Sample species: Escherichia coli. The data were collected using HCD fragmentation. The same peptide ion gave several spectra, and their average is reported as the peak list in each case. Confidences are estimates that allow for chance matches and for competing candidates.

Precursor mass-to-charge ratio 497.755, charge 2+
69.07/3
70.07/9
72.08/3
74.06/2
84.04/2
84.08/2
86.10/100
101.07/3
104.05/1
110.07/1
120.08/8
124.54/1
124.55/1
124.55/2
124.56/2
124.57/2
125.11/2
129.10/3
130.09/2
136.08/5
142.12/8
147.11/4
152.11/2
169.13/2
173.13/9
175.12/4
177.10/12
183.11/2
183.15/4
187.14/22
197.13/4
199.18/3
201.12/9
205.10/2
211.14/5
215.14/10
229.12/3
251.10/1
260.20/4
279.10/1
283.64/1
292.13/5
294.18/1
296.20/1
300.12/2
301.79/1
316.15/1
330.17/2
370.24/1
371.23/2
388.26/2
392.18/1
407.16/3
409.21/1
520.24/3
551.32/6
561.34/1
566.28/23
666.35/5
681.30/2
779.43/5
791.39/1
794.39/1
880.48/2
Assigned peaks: y1 (175.12); y4 (566.28); y4²⁺ (283.64); y5 (681.30); y6 (794.39); b2 (201.12); b2-H2O (183.11); b3-H2O (296.20); a2 (173.13); internal LD (229.12); internal SLD (316.15); immonium P (70.07); immonium L/I (86.10); immonium M (104.05); immonium Y (136.08)
First choice: LSLDPYMR
Match probability: 99%
Mods: none | Molecular formula: C44H71N11O13S | Theoretical neutral mass: 993.4954 Da | Matched intensity: 50% | Protein: NADPH-dependent curcumin reductase (curA, P76113) | Position in protein: 48-55 | Protein's organism: Escherichia coli